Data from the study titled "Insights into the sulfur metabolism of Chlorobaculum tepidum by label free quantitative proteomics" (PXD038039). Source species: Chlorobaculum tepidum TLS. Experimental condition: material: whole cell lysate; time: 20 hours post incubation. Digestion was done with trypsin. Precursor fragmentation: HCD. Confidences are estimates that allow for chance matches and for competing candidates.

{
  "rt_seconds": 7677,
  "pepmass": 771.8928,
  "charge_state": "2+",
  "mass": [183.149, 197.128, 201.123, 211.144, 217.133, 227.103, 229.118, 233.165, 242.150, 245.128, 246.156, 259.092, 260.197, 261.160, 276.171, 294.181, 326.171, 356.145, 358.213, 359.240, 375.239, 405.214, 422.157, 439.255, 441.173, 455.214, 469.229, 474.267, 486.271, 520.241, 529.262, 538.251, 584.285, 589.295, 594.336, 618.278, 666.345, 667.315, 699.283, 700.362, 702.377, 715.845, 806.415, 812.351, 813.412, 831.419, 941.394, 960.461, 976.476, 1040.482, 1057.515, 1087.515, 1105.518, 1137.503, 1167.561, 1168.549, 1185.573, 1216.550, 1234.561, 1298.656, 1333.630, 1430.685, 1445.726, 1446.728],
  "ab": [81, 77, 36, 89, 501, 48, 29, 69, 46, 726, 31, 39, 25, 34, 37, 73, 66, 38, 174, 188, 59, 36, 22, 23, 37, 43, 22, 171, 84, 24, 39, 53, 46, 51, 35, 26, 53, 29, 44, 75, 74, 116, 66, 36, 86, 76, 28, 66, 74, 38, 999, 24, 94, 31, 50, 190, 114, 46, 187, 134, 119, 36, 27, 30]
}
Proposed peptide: PFIQPEEIDDIAR, 99%
Theoretical neutral mass: 1541.7726 Da
Precursor mass error: -1.0 ppm
Cleavages seen: 11 of 12
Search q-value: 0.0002
Taxon: Chlorobaculum tepidum
Neutral mass: 1541.771 Da
Labelled peaks: {"int(ID-CO)": 201.123, "a_2": 217.133, "int(PE)": 227.103, "int(ID)": 229.118, "int(FI-CO)": 233.165, "int(IQ)": 242.150, "b_2": 245.128, "y_2": 246.156, "int(EE)": 259.092, "int(FI)": 261.160, "int(PEE)": 356.145, "b_3": 358.213, "y_3": 359.240, "int(PEEI)": 469.229, "y_4": 474.267, "b_4": 486.271, "y_9²⁺": 529.262, "y_10-H2O²⁺": 584.285, "y_5": 589.295, "int(PEEIDD)": 699.283, "y_6": 702.377, "y_7-H2O": 813.412, "y_7": 831.419, "y_8": 960.461, "y_9-NH3": 1040.482, "y_9": 1057.515, "y_10-H2O": 1167.561, "y_10-NH3": 1168.549, "y_10": 1185.573, "y_11": 1298.656, "y_12": 1445.726, "y_12 13C": 1446.728}